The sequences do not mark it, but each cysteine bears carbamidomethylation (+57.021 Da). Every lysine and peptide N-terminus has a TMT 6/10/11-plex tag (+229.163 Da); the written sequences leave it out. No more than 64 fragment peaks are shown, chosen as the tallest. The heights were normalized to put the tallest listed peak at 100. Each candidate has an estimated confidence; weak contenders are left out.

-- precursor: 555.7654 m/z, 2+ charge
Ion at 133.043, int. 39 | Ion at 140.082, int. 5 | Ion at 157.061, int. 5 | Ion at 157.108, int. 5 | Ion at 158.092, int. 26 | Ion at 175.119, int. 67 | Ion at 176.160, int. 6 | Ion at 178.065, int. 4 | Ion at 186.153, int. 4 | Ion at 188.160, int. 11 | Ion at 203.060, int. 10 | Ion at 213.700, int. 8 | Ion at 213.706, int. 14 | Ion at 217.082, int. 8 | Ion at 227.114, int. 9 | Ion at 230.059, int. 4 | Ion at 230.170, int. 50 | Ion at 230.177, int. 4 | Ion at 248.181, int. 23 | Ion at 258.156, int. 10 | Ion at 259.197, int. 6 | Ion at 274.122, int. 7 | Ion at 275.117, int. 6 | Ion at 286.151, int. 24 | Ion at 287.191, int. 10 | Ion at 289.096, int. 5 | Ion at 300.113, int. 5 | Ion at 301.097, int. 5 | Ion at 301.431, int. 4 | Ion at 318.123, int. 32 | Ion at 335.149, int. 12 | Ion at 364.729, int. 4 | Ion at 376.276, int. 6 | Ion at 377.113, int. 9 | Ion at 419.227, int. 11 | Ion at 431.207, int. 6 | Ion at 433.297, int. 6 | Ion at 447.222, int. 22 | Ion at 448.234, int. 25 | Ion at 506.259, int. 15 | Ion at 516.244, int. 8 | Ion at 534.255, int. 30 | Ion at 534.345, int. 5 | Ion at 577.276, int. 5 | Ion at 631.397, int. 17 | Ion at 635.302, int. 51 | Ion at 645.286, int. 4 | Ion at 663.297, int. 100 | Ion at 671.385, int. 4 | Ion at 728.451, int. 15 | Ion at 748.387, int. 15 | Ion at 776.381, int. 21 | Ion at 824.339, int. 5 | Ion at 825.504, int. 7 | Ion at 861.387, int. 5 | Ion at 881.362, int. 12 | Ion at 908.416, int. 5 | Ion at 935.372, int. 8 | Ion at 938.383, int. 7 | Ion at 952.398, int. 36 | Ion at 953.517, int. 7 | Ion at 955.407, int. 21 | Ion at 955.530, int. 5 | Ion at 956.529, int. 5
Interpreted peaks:
175.12 y1
335.15 y2
448.23 y3
577.28 y4
824.34 y6
287.19 b1
447.22 b2
534.26 b3
663.30 b4
776.38 b5
157.11 y1-18
158.09 y1-17
318.12 y2-17
431.21 y3-17
516.24 b3-18
645.29 b4-18
259.20 a1
419.23 a2
506.26 a3
635.30 a4
748.39 a5
217.08 internal-SE
274.12 internal-LC
377.11 internal-CSE
133.04 immonium C(cam)
230.17 whole tag
Possible sequences:
1) GCSELCR (0.99)
Mods: only the fixed ones
Precursor mass error: +0.2 ppm
Intensity explained: 63%
Observed mass: 1109.516 Da

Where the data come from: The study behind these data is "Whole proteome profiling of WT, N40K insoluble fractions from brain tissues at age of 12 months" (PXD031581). Species sampled: Mus musculus. Protease for the digest: trypsin. Acquisition details: instrument Q Exactive HF, fragmentation HCD.